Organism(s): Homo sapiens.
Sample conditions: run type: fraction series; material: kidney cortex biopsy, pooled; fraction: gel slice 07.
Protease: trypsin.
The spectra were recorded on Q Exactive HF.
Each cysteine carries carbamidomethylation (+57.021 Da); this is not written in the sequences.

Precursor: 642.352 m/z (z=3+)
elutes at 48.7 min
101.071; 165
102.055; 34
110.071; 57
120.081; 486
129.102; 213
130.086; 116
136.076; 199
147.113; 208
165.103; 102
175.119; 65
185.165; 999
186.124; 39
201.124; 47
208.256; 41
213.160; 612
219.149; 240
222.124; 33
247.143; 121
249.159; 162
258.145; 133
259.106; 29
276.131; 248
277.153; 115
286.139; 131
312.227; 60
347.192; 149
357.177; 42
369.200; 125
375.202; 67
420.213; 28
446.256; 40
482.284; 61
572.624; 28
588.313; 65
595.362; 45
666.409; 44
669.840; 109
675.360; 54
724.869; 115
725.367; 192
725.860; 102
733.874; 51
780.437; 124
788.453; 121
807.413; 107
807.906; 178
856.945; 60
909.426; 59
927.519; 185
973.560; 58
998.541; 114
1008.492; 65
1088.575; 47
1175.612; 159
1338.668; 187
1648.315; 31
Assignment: IVVFQYSDGKLQTVAEK
Est. probability: 0.99
PTMs: none
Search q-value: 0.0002
Protein: DNA damage-binding protein 1 (DDB1, Q16531)
Protein positions: 848-864
Stretches of unproven order: I1-V2, G9-K10, Q12-T13, A15-E16
Marked peaks: 185.165 (a2); 213.160 (b2); 120.081 (imm(F)); 276.131 (FQ internal); 219.149 (VF-CO internal); 129.102 (y1-H2O); 147.113 (y1); 136.076 (imm(Y)); 725.367 (y13-NH3++); 1338.668 (y12); 101.071 (imm(Q)); 1175.612 (y11); 347.192 (y3); 258.145 (y2-H2O); 247.143 (VF internal); 788.453 (y7); 130.086 (y1-NH3); 724.869 (y13-H2O++); 669.840 (y12++); 807.413 (y14++); 375.202 (VFQ internal); 588.313 (y11++); 856.945 (y15++); 312.227 (b3); 973.560 (y9); 675.360 (y6); 733.874 (y13++); 1088.575 (y10); 201.124 (TV internal); 446.256 (y4); 186.124 (GK internal); 102.055 (imm(E))